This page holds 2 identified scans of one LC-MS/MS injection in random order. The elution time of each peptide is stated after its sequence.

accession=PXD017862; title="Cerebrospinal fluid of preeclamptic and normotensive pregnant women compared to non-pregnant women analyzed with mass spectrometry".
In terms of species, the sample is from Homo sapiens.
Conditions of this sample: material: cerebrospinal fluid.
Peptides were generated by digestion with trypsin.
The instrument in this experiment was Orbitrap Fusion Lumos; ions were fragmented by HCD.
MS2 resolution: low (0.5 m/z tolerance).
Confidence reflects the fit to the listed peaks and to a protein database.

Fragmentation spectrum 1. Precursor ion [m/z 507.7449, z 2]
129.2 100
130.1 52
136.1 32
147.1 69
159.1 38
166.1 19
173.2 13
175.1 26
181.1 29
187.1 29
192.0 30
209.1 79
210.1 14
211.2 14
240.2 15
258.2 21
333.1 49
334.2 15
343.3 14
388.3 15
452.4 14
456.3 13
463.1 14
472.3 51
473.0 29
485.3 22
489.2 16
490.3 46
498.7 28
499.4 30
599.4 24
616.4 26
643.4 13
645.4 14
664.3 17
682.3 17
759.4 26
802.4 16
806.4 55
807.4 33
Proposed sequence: AHSCPSVWK (confident, 99%)
Assignments: 129.2 (y1-H2O), 147.1 (y1), 159.1 (W immonium), 181.1 (a2), 209.1 (b2), 333.1 (y2), 472.3 (y8 2+), 498.7 (prec-H2O 2+), 616.4 (y5), 664.3 (b7-H2O), 682.3 (b7), 806.4 (y7), 807.4 (y7 isotope)
Recorded at 13.4 min

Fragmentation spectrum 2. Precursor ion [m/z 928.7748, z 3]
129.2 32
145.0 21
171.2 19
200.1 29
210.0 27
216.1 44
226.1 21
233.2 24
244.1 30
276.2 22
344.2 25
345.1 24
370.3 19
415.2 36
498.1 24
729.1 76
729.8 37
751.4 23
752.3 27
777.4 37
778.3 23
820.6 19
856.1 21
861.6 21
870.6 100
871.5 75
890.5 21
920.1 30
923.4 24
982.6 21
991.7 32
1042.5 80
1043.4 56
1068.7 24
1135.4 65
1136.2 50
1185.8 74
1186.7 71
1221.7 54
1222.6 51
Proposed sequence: SGAQATWTELPWPHEKVDGALCMEK (confident, 99%)
Assignments: 129.2 (y1-H2O), 145.0 (b2), 216.1 (b3), 276.2 (y2), 344.2 (b4), 415.2 (b5), 498.1 (b6-H2O), 729.1 (y13 2+), 751.4 (y7), 861.6 (y15-H2O 2+), 870.6 (y15 2+), 982.6 (y17-H2O 2+), 991.7 (y17 2+), 1042.5 (y18 2+), 1135.4 (y19 2+), 1185.8 (y20 2+)
Recorded at 54.2 min